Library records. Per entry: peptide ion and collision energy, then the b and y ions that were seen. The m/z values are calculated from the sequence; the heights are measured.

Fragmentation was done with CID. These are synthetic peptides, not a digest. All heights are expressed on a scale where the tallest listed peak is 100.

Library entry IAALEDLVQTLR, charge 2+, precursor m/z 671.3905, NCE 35
256.166 19 b3
288.203 17 y2
369.250 14 b4
389.251 50 y3
487.269 2 y8^2
498.292 17 b5
517.309 100 y4
543.811 7 y9^2
579.330 22 y10^2
613.319 20 b6
614.848 11 y11^2
616.378 67 y5
726.403 31 b7
729.462 23 y6
825.472 56 b8
844.489 72 y7
953.530 33 b9
973.531 95 y8
1054.578 17 b10
1086.615 25 y9
1157.652 29 y10
1167.662 11 b11
1228.690 3 y11

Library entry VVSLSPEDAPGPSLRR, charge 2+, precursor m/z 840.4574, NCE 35
286.176 2 b3
399.260 1 b4
427.254 30 y8^2
444.304 1 y3
484.767 5 y9^2
486.292 10 b5
531.336 1 y4
583.345 2 b6
597.815 9 y11^2
628.389 2 y5
641.331 8 y12^2
685.410 5 y6
697.873 31 y13^2
712.388 5 b7
741.389 5 y14^2
753.402 2 b15^2
782.463 16 y7
790.923 6 y15^2
827.415 23 b8
853.500 100 y8
898.452 4 b9
968.527 10 y9
1052.526 2 b11
1097.570 1 y10
1194.623 5 y11
1505.796 9 b15

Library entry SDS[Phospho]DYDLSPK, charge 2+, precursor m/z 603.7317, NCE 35
203.066 20 b2
244.166 38 y2
331.198 100 y3
361.690 2 y6^2
370.065 6 b3
444.282 45 y4
485.092 10 b4
502.702 4 y8^2
559.309 46 y5
560.216 19 y9^2
648.155 4 b5
722.372 33 y6
763.182 22 b6
837.399 19 y7
876.266 19 b7
963.298 13 b8
1004.397 39 y8
1060.351 2 b9

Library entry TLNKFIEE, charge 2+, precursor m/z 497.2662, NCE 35
215.139 29 b2
329.182 2 b3
390.187 2 y3
423.740 6 b7^2
446.742 2 y7^2
457.277 5 b4
537.255 5 y4
604.345 4 b5
665.350 7 y5
779.393 100 y6

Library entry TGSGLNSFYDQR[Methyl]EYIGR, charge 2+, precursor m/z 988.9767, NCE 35
345.224 2 y3
416.214 1 b5
508.288 16 y4
530.257 2 b6
617.289 2 b7
637.330 12 y5
680.836 2 y10^2
724.352 6 y11^2
735.336 1 b13^2
764.357 4 b8
781.373 5 y12^2
807.447 3 y6
837.915 2 y13^2
866.426 6 y14^2
873.410 2 b15^2
901.921 2 b16^2
909.942 8 y15^2
927.421 2 b9
935.506 100 y7
938.453 5 y16^2
1042.448 35 b10
1050.533 2 y8
1213.596 1 y9
1340.623 3 b12
1469.666 9 b13
1632.729 2 b14
1745.813 2 b15
1802.834 4 b16

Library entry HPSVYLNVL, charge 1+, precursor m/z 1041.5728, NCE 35
421.219 3 b4
458.297 2 y4
584.283 6 b5
621.361 4 y5
697.367 18 b6
720.429 4 y6
807.461 11 y7
811.410 22 b7
904.514 47 y8
910.478 100 b8

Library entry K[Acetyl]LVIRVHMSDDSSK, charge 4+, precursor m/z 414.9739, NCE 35
142.602 6 b2^2
147.113 7 y1
218.606 4 y4^2
234.145 4 y2
276.119 2 y5^2
284.197 14 b2
296.864 8 b7^3
302.792 5 y8^3
319.635 5 y6^2
321.177 36 y3
326.729 6 b5^2
340.544 10 b8^3
369.555 59 b9^3
376.263 19 b6^2
383.265 10 b3
385.155 31 y7^2
387.849 4 y10^3
407.897 28 b10^3
425.543 5 y11^3
436.204 19 y4
444.793 100 b7^2
446.240 62 b11^3
453.685 4 y8^2
458.566 83 y12^3
475.250 8 b12^3
496.349 50 b4
503.219 3 y9^2
504.261 7 b13^3
510.313 14 b8^2
551.231 40 y5
553.829 6 b9^2
581.269 3 y10^2
611.342 10 b10^2
637.812 4 y11^2
638.263 56 y6
652.450 2 b5
668.856 23 b11^2
687.346 2 y12^2
712.372 13 b12^2
751.519 12 b6
769.303 4 y7
888.578 1 b7

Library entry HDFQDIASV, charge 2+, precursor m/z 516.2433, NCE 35
205.118 28 y2
276.155 14 y3
378.669 5 b6^2
389.239 2 y4
414.188 27 b7^2
457.704 100 b8^2
504.266 2 y5
528.220 3 b4
643.247 5 b5
756.331 36 b6
827.368 61 b7
914.400 17 b8